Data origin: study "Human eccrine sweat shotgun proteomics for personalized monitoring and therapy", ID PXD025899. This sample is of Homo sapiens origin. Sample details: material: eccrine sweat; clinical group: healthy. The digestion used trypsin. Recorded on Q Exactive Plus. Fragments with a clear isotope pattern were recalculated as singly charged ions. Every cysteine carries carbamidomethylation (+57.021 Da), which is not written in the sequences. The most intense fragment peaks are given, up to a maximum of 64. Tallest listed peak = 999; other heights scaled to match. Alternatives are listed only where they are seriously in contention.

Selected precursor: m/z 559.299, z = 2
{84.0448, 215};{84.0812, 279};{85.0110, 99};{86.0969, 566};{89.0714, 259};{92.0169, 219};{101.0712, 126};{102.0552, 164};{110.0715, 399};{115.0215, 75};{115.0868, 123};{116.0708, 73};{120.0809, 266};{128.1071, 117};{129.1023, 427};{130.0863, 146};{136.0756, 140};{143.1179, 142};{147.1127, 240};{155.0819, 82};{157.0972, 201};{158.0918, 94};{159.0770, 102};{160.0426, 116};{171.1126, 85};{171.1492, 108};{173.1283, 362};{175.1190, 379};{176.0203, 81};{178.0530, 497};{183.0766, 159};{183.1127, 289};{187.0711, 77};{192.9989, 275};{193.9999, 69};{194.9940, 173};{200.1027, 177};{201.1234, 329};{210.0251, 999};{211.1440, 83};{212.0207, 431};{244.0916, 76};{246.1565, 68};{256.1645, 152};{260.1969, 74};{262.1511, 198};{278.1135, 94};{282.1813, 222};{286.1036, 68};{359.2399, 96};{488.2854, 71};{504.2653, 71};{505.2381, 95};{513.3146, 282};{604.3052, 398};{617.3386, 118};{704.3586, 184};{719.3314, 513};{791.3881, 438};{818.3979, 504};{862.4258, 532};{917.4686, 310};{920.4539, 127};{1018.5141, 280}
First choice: VGVASSEELAR [very high]
Modifications: none | Calculated mass: 1116.5775 Da | Matched intensity: 27% | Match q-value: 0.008 | Neutral mass: 1116.583 Da
Identified fragments:
86.0969: L/I immonium
862.4258: y8
791.3881: y7
129.1023: a2
175.1190: y1
1018.5141: y10
84.0448: E-H2O immonium
157.0972: b2
704.3586: y6
102.0552: E immonium
256.1645: b3
359.2399: y3
158.0918: y1-NH3
488.2854: y4
246.1565: y2
Probable second peptide in the scan: VTVVDVNESR (2+), giving b2 201.1234, y2 262.1511, y4 505.2381, y5 604.3052, y6 719.3314, y7 818.3979, y8 917.4686